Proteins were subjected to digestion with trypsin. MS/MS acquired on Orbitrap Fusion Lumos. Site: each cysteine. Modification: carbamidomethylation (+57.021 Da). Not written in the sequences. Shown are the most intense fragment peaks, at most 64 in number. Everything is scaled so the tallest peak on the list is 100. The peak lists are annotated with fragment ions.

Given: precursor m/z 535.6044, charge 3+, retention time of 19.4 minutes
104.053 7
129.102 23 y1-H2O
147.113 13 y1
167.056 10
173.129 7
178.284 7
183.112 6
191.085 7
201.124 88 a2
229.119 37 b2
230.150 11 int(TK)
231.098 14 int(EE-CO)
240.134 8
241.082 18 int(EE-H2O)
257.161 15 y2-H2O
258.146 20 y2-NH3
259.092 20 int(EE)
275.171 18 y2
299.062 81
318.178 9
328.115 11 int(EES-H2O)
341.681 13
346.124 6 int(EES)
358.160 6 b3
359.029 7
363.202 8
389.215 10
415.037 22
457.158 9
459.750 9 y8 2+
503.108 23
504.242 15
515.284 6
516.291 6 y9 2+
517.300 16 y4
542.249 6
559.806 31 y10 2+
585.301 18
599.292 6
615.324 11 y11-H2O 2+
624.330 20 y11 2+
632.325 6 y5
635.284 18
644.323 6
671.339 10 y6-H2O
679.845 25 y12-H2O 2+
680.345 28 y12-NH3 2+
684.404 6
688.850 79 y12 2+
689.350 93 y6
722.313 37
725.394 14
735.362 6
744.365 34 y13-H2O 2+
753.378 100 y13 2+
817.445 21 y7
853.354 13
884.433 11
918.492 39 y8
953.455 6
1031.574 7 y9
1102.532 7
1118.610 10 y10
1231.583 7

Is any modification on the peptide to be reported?
Nope.

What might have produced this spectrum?
VEEESITKGDLEQK
Posterior probability: 99%
Also possible: none

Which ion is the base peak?
The m/z 753.378 peak is y13 2+, meaning the last 13 residues (EEESITKGDLEQK), charge 2+.

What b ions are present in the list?
b2 and b3.